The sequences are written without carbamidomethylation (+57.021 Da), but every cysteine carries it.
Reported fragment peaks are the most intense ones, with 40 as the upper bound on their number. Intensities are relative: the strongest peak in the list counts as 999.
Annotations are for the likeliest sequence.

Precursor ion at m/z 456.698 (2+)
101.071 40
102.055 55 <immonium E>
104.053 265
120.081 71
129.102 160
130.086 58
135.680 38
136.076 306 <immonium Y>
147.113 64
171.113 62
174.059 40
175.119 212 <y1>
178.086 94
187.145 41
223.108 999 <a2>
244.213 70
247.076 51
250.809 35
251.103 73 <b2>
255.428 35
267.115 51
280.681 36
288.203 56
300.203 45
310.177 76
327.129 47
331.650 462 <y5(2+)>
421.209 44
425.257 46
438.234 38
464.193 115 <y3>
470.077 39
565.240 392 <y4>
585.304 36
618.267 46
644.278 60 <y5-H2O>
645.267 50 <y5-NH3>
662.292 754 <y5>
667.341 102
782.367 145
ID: SYPTCER
Confidence in the match: 95%
Modifications: only the fixed ones; Molecular formula: C37H57N11O14S; Calculated mass: 911.3807 Da; Matched intensity: 64%; Bond coverage: 4 of 6; Protein match: Uncharacterized protein (EHI_052990, B1N3J6); Location: 22-28; Organism: Entamoeba histolytica; Observed mass: 911.381 Da

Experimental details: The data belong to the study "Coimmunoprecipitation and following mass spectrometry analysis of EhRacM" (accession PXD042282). Sample from Entamoeba histolytica HM-1:IMSS. Enzyme: trypsin. Measured on Orbitrap Fusion Lumos.